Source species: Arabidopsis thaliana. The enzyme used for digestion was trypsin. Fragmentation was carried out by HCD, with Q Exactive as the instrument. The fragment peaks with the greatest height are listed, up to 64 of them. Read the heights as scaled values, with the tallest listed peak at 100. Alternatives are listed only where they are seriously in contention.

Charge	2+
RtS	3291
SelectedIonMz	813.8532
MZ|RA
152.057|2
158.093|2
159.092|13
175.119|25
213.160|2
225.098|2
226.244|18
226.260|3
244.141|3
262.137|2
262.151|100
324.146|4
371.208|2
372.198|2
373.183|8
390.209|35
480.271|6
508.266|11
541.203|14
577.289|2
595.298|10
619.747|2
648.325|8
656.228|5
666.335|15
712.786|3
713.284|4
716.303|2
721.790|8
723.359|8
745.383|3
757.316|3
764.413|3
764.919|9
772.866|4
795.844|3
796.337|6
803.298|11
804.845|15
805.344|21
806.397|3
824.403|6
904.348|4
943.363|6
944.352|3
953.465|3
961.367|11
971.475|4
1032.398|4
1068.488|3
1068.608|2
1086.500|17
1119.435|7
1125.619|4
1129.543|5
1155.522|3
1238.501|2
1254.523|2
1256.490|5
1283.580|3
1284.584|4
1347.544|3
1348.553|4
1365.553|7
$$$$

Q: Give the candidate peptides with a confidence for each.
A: LAWHSAGTFDC[+47.9847]QSR 90%

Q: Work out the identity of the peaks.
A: 262.151 [y2] | 390.209 [y3] | 175.119 [y1] | 805.344 [prec-17^2] | 1086.500 [b10] | 804.845 [prec-18^2] | 666.335 [b6] | 541.203 [y4] | 159.092 [imm(W)] | 508.266 [b4] | 803.298 [y6] | 961.367 [y8] | 595.298 [b5] | 373.183 [y3-17] | 648.325 [b6-18] | 721.790 [y12^2] | 723.359 [b7] | 1365.553 [b12] | 1119.435 [y10] | 480.271 [a4] | 824.403 [b8] | 943.363 [y8-18] | 1256.490 [y11] | 656.228 [y5] | 713.284 [y12-17^2] | 904.348 [y7] | 1348.553 [b12-18 isotope] | 324.146 [int. WH] | 971.475 [b9] | 1032.398 [y9] | 806.397 [b8-18] | 244.141 [y2-18] | 712.786 [y12-18^2] | 1347.544 [b12-18] | 757.316 [y13^2] | 953.465 [b9-18] | 1068.488 [b10-18] | 577.289 [b5-18] | 619.747 [y11-18^2] | 371.208 [b3] | 372.198 [y3-18] | 225.098 [int. HS] | 158.093 [y1-17]